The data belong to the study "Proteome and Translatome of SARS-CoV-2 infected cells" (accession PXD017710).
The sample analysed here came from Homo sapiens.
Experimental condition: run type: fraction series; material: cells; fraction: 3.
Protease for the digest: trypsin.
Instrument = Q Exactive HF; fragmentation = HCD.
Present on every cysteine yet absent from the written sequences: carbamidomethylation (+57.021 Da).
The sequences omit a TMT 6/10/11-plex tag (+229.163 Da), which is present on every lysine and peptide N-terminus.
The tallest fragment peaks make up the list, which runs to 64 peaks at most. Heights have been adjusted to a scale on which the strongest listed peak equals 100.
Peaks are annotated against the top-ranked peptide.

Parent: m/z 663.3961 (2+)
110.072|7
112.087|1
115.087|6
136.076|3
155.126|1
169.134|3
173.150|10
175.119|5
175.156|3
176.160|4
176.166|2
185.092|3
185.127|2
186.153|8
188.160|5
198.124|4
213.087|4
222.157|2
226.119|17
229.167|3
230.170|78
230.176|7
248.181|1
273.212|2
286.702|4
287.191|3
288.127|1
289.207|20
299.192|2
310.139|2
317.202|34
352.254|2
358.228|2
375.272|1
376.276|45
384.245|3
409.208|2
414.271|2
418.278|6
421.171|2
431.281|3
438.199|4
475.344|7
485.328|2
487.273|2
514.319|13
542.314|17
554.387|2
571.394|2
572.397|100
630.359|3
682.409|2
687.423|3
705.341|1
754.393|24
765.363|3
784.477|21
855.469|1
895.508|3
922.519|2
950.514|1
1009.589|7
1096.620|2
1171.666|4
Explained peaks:
185.092: internal PD-CO
198.124: internal PQ-CO
213.087: internal PD
226.119: internal PQ
230.170: whole tag
289.207: a1
310.139: internal PDP
317.202: b1
376.276: y1
409.208: internal PDPV
438.199: internal PQPD
475.344: y2
514.319: a3
542.314: b3
554.387: y3-H2O
572.397: y3
687.423: y4
754.393: b5
784.477: y5
895.508: y6-NH3
922.519: a7
950.514: b7
1009.589: y7
First choice: SPQPDPVK
Estimated probability: 0.99
Lower-ranked matches: none
Modified residues: only the fixed ones
Chemical formula: C54[13C]8H102N12[15N]2O17
Monoisotopic mass: 1324.7756 Da
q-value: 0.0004
Precursor neutral mass: 1324.778 Da